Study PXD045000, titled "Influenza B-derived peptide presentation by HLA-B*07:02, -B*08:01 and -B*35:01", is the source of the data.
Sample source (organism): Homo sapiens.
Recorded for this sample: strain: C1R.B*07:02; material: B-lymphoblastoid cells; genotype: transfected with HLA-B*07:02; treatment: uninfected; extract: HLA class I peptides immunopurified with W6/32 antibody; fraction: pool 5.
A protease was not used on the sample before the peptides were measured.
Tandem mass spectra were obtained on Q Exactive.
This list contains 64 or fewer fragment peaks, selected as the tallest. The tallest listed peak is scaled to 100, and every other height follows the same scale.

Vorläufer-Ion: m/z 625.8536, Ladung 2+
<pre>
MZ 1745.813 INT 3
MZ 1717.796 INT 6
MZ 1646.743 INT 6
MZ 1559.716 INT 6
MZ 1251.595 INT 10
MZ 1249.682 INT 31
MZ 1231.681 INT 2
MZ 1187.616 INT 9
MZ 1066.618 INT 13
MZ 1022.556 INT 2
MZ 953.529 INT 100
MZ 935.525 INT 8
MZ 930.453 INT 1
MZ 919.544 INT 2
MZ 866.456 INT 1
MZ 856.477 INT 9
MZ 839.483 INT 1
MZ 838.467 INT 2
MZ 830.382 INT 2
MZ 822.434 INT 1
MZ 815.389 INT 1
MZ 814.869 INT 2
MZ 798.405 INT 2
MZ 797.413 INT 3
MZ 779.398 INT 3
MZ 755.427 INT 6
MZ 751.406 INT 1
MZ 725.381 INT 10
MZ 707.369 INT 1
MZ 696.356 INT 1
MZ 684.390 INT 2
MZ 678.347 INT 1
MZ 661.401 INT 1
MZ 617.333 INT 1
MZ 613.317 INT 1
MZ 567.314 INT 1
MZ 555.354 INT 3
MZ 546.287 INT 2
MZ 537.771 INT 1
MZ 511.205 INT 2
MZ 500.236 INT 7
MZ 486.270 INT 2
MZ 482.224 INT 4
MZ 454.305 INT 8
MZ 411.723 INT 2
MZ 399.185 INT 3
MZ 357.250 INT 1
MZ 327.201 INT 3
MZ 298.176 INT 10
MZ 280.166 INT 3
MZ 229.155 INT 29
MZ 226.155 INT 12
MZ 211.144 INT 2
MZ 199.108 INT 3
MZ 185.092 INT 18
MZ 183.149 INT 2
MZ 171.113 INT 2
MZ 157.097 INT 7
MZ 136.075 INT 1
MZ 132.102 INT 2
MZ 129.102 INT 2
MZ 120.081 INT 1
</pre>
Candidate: SPLPTAETPKPL
Assignment confidence: 99%
Close rivals: none
Mods: none | Molecular formula: C57H95N13O18 | Calculated mass: 1249.6918 Da | Intensity explained: 68% | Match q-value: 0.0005 | Protein: Hypoxia-inducible factor 1-alpha (HIF1A, Q16665) | Protein's organism: Homo sapiens | Order not shown by the fragments: S1-P2
Annotated peaks: 132.102 = y(1), 157.097 = a(2), 171.113 = int(PT-28), 185.092 = b(2), 199.108 = int(PT), 211.144 = y(2)-18, 226.155 = int(PK), 229.155 = y(2), 280.166 = b(3)-18, 298.176 = b(3), 327.201 = int(TPK), 357.250 = y(3), 399.185 = int(PTAE), 454.305 = y(4), 500.236 = int(PTAET), 555.354 = y(5), 567.314 = b(6), 678.347 = b(7)-18, 684.390 = y(6), 696.356 = b(7), 755.427 = y(7), 779.398 = b(8)-18, 838.467 = y(8)-18, 856.477 = y(8), 935.525 = y(9)-18, 953.529 = y(9), 1022.556 = b(10), 1066.618 = y(10)